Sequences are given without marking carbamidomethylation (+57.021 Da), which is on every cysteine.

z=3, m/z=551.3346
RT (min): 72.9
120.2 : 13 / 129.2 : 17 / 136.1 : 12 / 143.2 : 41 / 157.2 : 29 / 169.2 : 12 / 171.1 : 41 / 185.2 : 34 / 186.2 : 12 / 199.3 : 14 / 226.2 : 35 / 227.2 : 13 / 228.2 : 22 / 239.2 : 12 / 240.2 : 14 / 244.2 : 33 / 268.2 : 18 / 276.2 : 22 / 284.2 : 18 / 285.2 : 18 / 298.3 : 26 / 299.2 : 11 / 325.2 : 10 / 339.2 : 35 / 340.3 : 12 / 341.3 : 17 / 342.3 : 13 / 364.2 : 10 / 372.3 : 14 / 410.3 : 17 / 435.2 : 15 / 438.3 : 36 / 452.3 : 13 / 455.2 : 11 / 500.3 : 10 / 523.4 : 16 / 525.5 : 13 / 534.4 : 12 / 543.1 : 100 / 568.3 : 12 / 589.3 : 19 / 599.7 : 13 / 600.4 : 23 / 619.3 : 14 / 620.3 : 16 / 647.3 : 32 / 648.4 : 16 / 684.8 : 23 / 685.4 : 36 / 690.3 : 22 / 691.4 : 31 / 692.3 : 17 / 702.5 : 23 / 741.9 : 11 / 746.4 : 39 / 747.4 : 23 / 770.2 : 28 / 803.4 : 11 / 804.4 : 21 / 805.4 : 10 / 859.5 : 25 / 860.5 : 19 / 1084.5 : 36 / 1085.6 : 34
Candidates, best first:
1. LGIGLNPQIVFQKPK: 99%
Modified residues: none | Molecular formula: C78H130N20O19 | Calculated mass: 1650.9821 Da | Share of listed intensity explained: 44% | Bond coverage: 12 of 14 | Protein match: Uncharacterized protein (SPN3US_0041, G5DED4) | Residues: 73-87 | Taxon: Salmonella phage | Residues whose order the peaks leave open: P7-Q8, P14-K15
Ion assignments: 244.2 y2, 372.3 y3, 500.3 y4, 647.3 y5, 746.4 y6, 859.5 y7, 1084.5 y9, 543.1 y9^2+, 599.7 y10^2+, 438.3 y11^3+, 684.8 y12^2+, 741.9 y13^2+, 770.2 y14^2+, 171.1 b2, 284.2 b3, 568.3 b6, 226.2 y2-H2O, 143.2 a2, 120.2 imm. F, 648.4 y5 isotope, 747.4 y6 isotope

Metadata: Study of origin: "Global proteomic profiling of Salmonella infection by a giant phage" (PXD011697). Sample species: Salmonella phage SPN3US. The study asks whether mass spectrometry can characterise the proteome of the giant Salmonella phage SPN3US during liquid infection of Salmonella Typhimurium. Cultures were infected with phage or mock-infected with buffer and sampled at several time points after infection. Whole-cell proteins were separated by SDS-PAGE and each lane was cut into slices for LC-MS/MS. The sample: material: cells; medium: M9CA medium with glucose. The protein sample was treated with trypsin for digestion. MS instrument: Orbitrap Fusion Lumos. Low-resolution MS/MS; allow 0.5 m/z on fragment masses.